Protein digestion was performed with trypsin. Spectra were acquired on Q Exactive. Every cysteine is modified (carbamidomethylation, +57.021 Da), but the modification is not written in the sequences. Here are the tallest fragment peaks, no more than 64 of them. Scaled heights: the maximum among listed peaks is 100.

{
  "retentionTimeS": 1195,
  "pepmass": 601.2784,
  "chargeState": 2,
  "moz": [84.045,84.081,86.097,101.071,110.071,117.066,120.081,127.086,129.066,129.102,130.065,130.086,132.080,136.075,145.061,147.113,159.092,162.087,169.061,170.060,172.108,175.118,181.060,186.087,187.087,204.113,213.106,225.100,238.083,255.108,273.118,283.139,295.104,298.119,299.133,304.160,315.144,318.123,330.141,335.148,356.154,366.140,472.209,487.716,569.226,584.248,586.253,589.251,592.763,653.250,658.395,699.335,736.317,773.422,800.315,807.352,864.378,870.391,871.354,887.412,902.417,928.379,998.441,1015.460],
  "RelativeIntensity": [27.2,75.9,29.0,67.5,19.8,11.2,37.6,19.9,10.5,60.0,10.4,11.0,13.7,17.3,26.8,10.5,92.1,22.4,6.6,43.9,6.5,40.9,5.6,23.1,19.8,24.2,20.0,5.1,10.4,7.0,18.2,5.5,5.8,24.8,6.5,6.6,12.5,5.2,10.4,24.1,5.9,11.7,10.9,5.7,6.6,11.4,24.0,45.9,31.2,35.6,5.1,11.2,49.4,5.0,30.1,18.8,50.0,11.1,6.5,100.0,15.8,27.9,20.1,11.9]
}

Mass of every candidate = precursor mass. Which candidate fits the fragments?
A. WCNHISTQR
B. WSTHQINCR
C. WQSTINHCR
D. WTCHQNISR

C, which is WQSTINHCR. Count the b and y ions that match: 3 for A, 3 for B, 7 for C and 2 for D.

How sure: confident
Ion assignments: 887.412 is y7 | 159.092 is imm W | 101.071 is imm Q | 175.118 is y1 | 592.763 is p-NH3²⁺ | 86.097 is imm L/I | 84.045 is imm Q-NH3 | 298.119 is b2-NH3 | 335.148 is y2 | 586.253 is y4 | 998.441 is y8-NH3 | 110.071 is imm H | 315.144 is b2 | 699.335 is y5 | 870.391 is y7-NH3 | 472.209 is y3 | 569.226 is y4-NH3 | 318.123 is y2-NH3